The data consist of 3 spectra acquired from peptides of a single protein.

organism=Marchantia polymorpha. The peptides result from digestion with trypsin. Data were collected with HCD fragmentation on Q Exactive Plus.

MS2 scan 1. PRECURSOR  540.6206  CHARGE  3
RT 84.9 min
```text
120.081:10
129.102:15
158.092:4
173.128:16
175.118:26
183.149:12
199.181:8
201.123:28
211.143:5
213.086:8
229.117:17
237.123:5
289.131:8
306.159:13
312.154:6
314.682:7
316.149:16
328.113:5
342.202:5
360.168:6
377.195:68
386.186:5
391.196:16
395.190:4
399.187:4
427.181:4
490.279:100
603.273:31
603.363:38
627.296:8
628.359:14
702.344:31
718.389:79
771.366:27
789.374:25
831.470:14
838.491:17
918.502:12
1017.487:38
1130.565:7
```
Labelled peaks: 175.118 y(1); 306.159 y(2); 377.195 y(3); 490.279 y(4); 603.363 y(5); 718.389 y(6); 831.470 y(7); 918.502 y(8); 391.196 b(3); 603.273 b(5); 702.344 b(6); 789.374 b(7); 395.190 b(7)++; 1017.487 b(9); 1130.565 b(10); 158.092 y(1)-NH3; 289.131 y(2)-NH3; 360.168 y(3)-NH3; 771.366 b(7)-H2O; 386.186 b(7)-H2O++; 173.128 int. SL-CO; 201.123 int. SL; 213.086 int. DP; 229.117 int. LD; 312.154 int. PDV; 316.149 int. SLD; 328.113 int. DPD; 342.202 int. LDI; 399.187 int. PDVS; 427.181 int. DPDV; 627.296 int. PDVSLD; 120.081 immonium F
What it could be:
#1 KFDPDVSLDIIAMR, probability 99%

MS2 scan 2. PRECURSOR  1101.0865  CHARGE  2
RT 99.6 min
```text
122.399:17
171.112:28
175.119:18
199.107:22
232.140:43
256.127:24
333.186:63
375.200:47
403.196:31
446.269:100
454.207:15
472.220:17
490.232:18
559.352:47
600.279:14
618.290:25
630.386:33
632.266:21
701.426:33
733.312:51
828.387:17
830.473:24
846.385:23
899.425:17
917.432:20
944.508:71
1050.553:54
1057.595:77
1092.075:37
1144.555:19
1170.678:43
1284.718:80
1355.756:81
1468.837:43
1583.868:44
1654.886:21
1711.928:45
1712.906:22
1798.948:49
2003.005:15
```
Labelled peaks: 175.119 y(1); 232.140 y(2); 333.186 y(3); 446.269 y(4); 559.352 y(5); 630.386 y(6); 701.426 y(7); 830.473 y(8); 944.508 y(9); 1057.595 y(10); 1170.678 y(11); 1284.718 y(12); 1355.756 y(13); 1468.837 y(14); 1583.868 y(15); 1654.886 y(16); 1711.928 y(17); 1798.948 y(18); 1050.553 y(21)++; 199.107 b(2); 256.127 b(3); 403.196 b(4); 490.232 b(5); 618.290 b(7); 733.312 b(8); 846.385 b(9); 917.432 b(10); 1144.555 b(12); 472.220 b(5)-H2O; 600.279 b(7)-H2O; 828.387 b(9)-H2O; 899.425 b(10)-H2O; 171.112 a(2); 375.200 a(4); 1092.075 precursor-H2O++
What it could be:
#1 TPGFSGADLANLLNEAAILTGR, probability 99%

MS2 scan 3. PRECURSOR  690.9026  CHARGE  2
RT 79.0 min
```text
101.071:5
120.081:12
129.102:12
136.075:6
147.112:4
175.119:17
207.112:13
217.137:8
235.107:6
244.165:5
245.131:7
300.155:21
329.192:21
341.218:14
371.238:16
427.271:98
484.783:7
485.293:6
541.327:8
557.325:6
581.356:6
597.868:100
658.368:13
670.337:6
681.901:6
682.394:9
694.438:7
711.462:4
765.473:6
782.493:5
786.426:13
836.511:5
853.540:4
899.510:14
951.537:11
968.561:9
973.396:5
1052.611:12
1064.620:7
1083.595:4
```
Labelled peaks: 175.119 y(1); 329.192 y(3); 485.293 y(4); 711.462 y(6); 782.493 y(7); 853.540 y(8); 427.271 y(8)++; 968.561 y(9); 484.783 y(9)++; 541.327 y(10)++; 597.868 y(11)++; 300.155 b(3); 670.337 b(7); 1052.611 b(10); 581.356 y(5)-NH3; 694.438 y(6)-NH3; 765.473 y(7)-NH3; 836.511 y(8)-NH3; 951.537 y(9)-NH3; 1064.620 y(10)-NH3; 681.901 precursor-H2O++
What it could be:
#1 ADILDAALLRPGR, probability 99%
Probably mixed in: SFTM(+15.99)LQTWPVR, charge 2, m/z 691.35; its peaks: 235.107 b(2); 371.238 y(3); 658.368 y(5); 786.426 y(6); 899.510 y(7)

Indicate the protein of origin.
AAA+ ATPase domain-containing protein (AXG93_2090s1200, A0A176W9Q2).

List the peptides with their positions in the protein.
ADILDAALLRPGR (386-398), KFDPDVSLDIIAMR (425-438), TPGFSGADLANLLNEAAILTGR (439-460).

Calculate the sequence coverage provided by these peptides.
The peptides include 49 of the 698 residues of the protein (7%).